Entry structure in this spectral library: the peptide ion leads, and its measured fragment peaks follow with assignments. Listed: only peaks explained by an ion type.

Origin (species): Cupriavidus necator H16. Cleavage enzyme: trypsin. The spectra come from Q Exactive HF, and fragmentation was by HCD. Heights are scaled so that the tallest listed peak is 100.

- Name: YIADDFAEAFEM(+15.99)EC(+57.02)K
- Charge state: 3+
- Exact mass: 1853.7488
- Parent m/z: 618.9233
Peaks
129.102 : 13 y1-H2O
130.086 : 16 y1-NH3
136.076 : 96 imm(Y)
147.113 : 23 y1
157.134 : 6 internal IA-CO
159.077 : 7 internal AD-CO
173.092 : 12 internal AE-CO
185.129 : 6 internal IA
187.071 : 14 internal AD
191.118 : 26 internal FA-CO
201.087 : 27 internal AE
219.113 : 16 internal FA
235.108 : 12 internal DF-CO
249.124 : 8 internal FE-CO
249.160 : 100 a2
259.075 : 9 internal EM(+15.99)-H2O
263.103 : 12 internal DF
272.124 : 7 internal AEA
277.085 : 13 internal EM(+15.99)
277.118 : 13 internal FE
277.155 : 33 b2
302.099 : 34 internal ADD
307.144 : 51 y2
334.140 : 11 internal DFA
348.156 : 7 internal FAE
348.192 : 10 b3
378.130 : 11 internal DDF
415.182 : 7 internal IADD
418.175 : 19 y3-H2O
430.170 : 23 y6^2
436.187 : 18 y3
449.167 : 22 internal ADDF
463.221 : 8 b4
519.224 : 22 y4-CH4SO
560.237 : 8 b5-H2O
578.248 : 26 b5
583.222 : 47 y4
630.256 : 13 y10-H2O^2
648.266 : 28 y5-CH4SO
694.254 : 20 y5-H2O
697.322 : 8 a6
707.303 : 6 b6-H2O
712.264 : 73 y5
725.314 : 29 b6
795.335 : 43 y6-CH4SO
859.333 : 85 y6
866.371 : 35 y7-CH4SO
925.395 : 13 b8
930.370 : 54 y7
995.415 : 16 y8-CH4SO
1041.403 : 12 y8-H2O
1059.412 : 27 y8
1066.450 : 6 y9-CH4SO
1130.451 : 12 y9
END
Estimated confidence: 0.99

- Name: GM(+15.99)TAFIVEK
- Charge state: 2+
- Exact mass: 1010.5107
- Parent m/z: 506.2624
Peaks
72.082 : 95 imm(V)
74.061 : 20 imm(T)
84.045 : 34 imm(E-H2O)
84.081 : 23 imm(K-NH3)
86.097 : 100 imm(L/I)
102.055 : 22 imm(E)
120.081 : 65 imm(F)
129.102 : 33 y1-H2O
130.086 : 24 y1-NH3
141.066 : 20 b2-CH4SO
147.113 : 55 y1
155.082 : 8 internal TA-H2O
173.093 : 5 internal TA
201.124 : 4 internal VE-CO
205.064 : 58 b2
219.113 : 5 internal AF
229.119 : 6 internal VE
233.165 : 10 internal FI-CO
242.113 : 15 b3-CH4SO
258.145 : 29 y2-H2O
261.160 : 9 internal FI
276.156 : 29 y2
278.114 : 11 a3
288.101 : 12 b3-H2O
302.151 : 5 internal TAF-H2O
306.112 : 11 b3
320.126 : 10 internal M(+15.99)TA
320.160 : 15 internal TAF
332.197 : 10 internal AFI
359.138 : 9 b4-H2O
375.224 : 42 y3
395.229 : 11 y7-H2O^2
433.245 : 14 internal TAFI
468.747 : 12 y8-H2O^2
474.263 : 17 precursor-CH4SO^2
488.310 : 22 y4
497.257 : 7 precursor-H2O^2
573.307 : 5 b6-CH4SO
635.377 : 34 y5
706.413 : 37 y6
789.451 : 9 y7-H2O
807.461 : 45 y7
END
Estimated confidence: 0.99

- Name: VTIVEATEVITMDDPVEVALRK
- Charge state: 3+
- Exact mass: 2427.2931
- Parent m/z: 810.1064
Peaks
171.113 : 13 internal VA
173.129 : 47 a2
183.113 : 33 b2-H2O
185.165 : 36 internal IV-CO
187.144 : 79 internal TI-CO
197.129 : 9 internal PV
201.124 : 61 b2
213.160 : 21 internal IV
215.139 : 53 internal TI
229.119 : 19 internal VE
231.097 : 10 internal TE
284.124 : 12 internal EAT-H2O
296.197 : 83 b3-H2O
300.156 : 10 internal VEA
302.135 : 13 internal EAT
314.208 : 29 b3
330.166 : 20 internal TEV
342.203 : 12 internal IVE
385.282 : 8 a4
401.203 : 16 internal VEAT
413.276 : 9 b4
425.241 : 10 internal PVEV
431.178 : 11 internal EATE
443.250 : 13 internal TIVE
456.286 : 13 y8^2
487.335 : 23 y4
496.277 : 13 internal PVEVA
586.405 : 14 y5
687.358 : 19 y12^2
715.448 : 10 y6
743.901 : 18 y13^2
744.402 : 20 y13^2+i
793.438 : 19 y14^2
825.435 : 10 b8-H2O
857.957 : 12 y15^2
908.480 : 23 y16^2
911.568 : 100 y8
944.000 : 33 y17^2
999.516 : 12 y18-H2O^2
1008.519 : 56 y18^2
1026.597 : 33 y9
1058.056 : 41 y19^2
1114.600 : 14 y20^2
1141.623 : 51 y10
1272.662 : 43 y11
1373.712 : 95 y12
1486.796 : 51 y13
1585.864 : 12 y14
END
Estimated confidence: 0.99